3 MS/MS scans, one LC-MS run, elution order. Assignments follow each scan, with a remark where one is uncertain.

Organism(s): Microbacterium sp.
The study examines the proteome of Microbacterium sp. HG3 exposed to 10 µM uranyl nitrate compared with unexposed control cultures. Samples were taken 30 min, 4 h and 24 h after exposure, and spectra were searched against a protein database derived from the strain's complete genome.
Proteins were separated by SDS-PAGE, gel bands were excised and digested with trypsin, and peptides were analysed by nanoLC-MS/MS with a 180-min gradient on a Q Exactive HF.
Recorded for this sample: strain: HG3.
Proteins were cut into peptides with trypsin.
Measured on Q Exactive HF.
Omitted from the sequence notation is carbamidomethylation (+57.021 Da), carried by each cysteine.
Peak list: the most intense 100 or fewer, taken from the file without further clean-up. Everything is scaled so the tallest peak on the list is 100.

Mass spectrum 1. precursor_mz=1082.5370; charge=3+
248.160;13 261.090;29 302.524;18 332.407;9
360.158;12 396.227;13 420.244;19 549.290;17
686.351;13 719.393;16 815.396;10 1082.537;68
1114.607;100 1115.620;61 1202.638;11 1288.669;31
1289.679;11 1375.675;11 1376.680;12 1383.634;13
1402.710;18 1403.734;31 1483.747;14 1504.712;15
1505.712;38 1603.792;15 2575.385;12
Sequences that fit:
- VAGVDMLEGDDGPLVM(+15.99)EVNSSPGLQGIETATK	0.90
Matched peaks: 248.160 (y2+), 360.158 (internal DML), 420.244 (y4+), 549.290 (y5+), 686.351 (b7+), 719.393 (y7+), 815.396 (b8+), 1114.607 (y11+), 1115.620 (y11+ 13C), 1288.669 (y13+), 1289.679 (y13+ 13C), 1402.710 (y14+)

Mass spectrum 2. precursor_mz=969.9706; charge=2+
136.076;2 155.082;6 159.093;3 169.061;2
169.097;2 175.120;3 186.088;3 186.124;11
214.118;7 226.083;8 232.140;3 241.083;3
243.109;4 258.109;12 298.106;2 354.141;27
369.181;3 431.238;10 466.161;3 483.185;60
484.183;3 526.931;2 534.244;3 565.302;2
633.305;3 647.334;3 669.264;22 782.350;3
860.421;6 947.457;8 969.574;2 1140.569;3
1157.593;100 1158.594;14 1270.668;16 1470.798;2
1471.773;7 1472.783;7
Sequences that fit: no confident match

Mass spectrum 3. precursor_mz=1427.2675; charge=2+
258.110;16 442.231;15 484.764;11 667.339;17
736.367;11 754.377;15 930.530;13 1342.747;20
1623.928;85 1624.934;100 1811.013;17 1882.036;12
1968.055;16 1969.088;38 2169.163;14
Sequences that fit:
- EQIAATASISAADPAIGELIAEAIDKVGK picked at isotope +1	0.60
Matched peaks: 258.110 (b2+), 442.231 (b4+), 667.339 (b7-H2O+), 754.377 (b8-H2O+), 930.530 (y9+), 1342.747 (y13+), 1623.928 (y16+), 1624.934 (y16+ 13C), 1968.055 (y20+)